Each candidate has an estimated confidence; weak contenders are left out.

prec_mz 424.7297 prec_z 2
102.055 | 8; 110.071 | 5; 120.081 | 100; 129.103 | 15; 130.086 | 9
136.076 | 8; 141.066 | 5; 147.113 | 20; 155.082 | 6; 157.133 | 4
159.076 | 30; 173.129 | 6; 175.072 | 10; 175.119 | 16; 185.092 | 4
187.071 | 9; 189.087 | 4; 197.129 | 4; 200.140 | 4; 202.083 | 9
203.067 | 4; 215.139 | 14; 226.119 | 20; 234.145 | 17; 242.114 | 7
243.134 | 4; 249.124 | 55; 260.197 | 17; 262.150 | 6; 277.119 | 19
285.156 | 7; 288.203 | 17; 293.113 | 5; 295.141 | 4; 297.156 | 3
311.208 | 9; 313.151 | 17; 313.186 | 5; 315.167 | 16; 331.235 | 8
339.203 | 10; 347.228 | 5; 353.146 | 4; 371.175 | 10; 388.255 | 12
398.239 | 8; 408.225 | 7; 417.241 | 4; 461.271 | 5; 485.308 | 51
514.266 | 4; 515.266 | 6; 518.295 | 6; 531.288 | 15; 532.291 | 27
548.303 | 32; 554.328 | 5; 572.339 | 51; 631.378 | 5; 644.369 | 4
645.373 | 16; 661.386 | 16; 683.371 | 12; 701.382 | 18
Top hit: FESPGALK (99%)
Modified residues: none
Chemical formula: C39H61N9O12
Mass error: +1.0 ppm
Peak identities: immonium E at 102.055, immonium F at 120.081, y1-H2O at 129.103, y1-NH3 at 130.086, y1 at 147.113, int. PG at 155.082, int. SP at 185.092, int. PGA at 226.119, int. SPG at 242.114, a2 at 249.124, y2 at 260.197, b2 at 277.119, int. SPGA at 313.151, y3 at 331.235, int. PGAL at 339.203, y4 at 388.255, y5 at 485.308, y6-H2O at 554.328, y6 at 572.339, y7-H2O at 683.371, y7 at 701.382

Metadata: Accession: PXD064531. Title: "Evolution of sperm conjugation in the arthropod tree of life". Conditions of this sample: organism: Cuerna striata; material: spermatostyles (pooled from several males); extract: SDS-PAGE gel slice, in-gel tryptic digest; fraction: gel slice 3. Proteolysis was carried out with trypsin. Instrument | Orbitrap Fusion Lumos.